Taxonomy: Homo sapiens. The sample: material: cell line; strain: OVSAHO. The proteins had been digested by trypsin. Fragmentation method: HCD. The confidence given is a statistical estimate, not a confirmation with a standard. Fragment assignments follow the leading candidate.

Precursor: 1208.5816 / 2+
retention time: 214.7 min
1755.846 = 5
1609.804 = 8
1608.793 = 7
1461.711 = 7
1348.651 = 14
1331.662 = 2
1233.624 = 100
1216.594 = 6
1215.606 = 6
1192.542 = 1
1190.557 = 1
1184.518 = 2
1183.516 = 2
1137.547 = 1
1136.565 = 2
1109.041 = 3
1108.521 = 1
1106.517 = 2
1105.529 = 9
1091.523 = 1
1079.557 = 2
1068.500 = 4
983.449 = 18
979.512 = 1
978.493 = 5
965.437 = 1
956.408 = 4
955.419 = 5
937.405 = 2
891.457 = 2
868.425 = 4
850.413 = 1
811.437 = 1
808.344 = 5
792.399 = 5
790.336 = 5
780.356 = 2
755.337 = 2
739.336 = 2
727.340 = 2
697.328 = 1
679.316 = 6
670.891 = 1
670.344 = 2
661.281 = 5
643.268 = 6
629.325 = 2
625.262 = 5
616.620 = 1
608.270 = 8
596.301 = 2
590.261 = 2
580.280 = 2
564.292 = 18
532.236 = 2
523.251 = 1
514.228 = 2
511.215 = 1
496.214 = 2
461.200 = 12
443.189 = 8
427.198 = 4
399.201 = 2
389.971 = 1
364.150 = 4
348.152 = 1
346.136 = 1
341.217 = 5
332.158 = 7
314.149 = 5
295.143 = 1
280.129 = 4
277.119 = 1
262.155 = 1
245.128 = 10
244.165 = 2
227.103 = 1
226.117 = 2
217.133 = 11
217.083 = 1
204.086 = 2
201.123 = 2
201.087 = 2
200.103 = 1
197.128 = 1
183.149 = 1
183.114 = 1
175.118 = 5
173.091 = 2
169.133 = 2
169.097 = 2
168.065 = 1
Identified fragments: {"564.292": "y4", "679.316": "y5 +D", "792.399": "y6 +L", "891.457": "y7 +V", "978.493": "y8 +S", "1079.557": "y9 +T", "1136.565": "y10 +G", "1233.624": "y11 +P", "1348.651": "y12 +D", "1461.711": "y13 +L", "1608.793": "y14 +F", "1755.846": "y15 +F", "1108.521": "y19++", "201.087": "b2 +EA", "532.236": "b5 +PFS", "661.281": "b6 +E", "808.344": "b7 +F", "955.419": "b8 +F", "1068.500": "b9 +L", "1183.516": "b10 +D", "1215.606": "y11-H2O", "1216.594": "y11-NH3", "280.129": "b3-H2O", "427.198": "b4-H2O", "514.228": "b5-H2O", "643.268": "b6-H2O", "790.336": "b7-H2O", "937.405": "b8-H2O", "173.091": "a2", "780.356": "a7", "169.097": "int AP", "217.083": "int SE", "217.133": "int PF-CO", "245.128": "int PF", "277.119": "int EF", "295.143": "int FF", "314.149": "int PFS-H2O", "332.158": "int PFS", "346.136": "int FSE-H2O", "364.150": "int FSE", "461.200": "int PFSE", "511.215": "int FSEF", "523.251": "int FFLD", "608.270": "int PFSEF", "755.337": "int PFSEFF", "1184.518": "b10 isotope", "1609.804": "y14 isotope"}
Best hit: EAPFSEFFLDPGTSVLDTC[+57.0215]RK (confidence 0.99)
Molecular formula: C108H162N26O35S | Calculated mass: 2415.1417 Da | Share of listed intensity explained: 73% | Bond coverage: 14 of 20 | Precursor neutral mass: 2415.149 Da